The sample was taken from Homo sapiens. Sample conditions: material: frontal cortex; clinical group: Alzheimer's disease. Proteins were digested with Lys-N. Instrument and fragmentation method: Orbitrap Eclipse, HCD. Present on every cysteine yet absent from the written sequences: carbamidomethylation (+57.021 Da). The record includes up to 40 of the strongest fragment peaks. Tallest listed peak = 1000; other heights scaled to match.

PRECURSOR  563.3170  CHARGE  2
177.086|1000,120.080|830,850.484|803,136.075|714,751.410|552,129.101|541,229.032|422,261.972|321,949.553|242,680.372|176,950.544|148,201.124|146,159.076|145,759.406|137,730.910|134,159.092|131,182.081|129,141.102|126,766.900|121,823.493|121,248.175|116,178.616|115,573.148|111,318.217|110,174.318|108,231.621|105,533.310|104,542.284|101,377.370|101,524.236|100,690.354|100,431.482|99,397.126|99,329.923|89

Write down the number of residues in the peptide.
Peptide length = 11 residues.

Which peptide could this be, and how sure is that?
KALGYFAVVTG [high, 99%]

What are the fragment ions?
177.09 y2, 533.31 b5, 680.37 b6, 751.41 b7, 850.48 b8, 949.55 b9, 159.08 y2-H2O, 201.12 internal VT, 120.08 imm(F), 136.08 imm(Y)